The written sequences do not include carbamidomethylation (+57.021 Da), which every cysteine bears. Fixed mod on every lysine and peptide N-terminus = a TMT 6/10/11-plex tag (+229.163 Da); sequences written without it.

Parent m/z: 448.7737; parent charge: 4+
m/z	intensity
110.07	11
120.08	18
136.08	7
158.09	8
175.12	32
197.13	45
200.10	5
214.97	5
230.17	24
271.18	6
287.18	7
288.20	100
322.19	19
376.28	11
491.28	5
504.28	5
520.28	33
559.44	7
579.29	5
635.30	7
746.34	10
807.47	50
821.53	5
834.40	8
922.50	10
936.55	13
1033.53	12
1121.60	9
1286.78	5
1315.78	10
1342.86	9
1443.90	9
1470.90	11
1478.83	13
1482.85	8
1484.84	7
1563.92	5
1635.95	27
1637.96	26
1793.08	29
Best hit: KAYYKEFR
Match confidence: strong, 90%
Modified residues: only the fixed ones
Elemental formula: C77[13C]12H137N16[15N]3O19
Calculated mass: 1791.0652 Da
Mass error: +0.3 ppm
Backbone bonds with an ion: 3 of 7
From protein: Guanine nucleotide-binding protein-like 3-like protein (GNL3L, Q9NVN8)
Position in protein: 122-129
Protein's organism: Homo sapiens
Precursor neutral mass: 1791.066 Da
Order taken from the database: K1-Y3, Y4-E6
Annotation:
- 120.08: Imm-F
- 136.08: Imm-Y
- 158.09: y(1)-NH3
- 175.12: y(1)
- 230.17: intact tag
- 322.19: y(2)
- 559.44: a(1)
- 821.53: b(3)
- 1470.90: b(6)

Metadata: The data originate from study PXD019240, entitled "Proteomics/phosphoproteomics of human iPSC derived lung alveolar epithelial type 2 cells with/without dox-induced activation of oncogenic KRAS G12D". organism=Homo sapiens. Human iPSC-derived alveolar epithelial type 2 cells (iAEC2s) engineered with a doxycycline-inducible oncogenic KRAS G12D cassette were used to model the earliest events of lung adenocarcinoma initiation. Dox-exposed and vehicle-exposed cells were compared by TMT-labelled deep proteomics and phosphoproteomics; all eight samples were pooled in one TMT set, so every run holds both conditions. Experimental condition: strain: iPSC line with NKX2-1 GFP and SFTPC tdTomato reporters; material: iPSC-derived alveolar epithelial type 2 cells; genotype: doxycycline-inducible KRAS G12D in AAVS1; extract: whole proteome; tmt mix: doxycycline vs vehicle. Digestion enzyme: trypsin. Recorded on Q Exactive HF-X. Note that fragments of known charge are reported as if singly charged.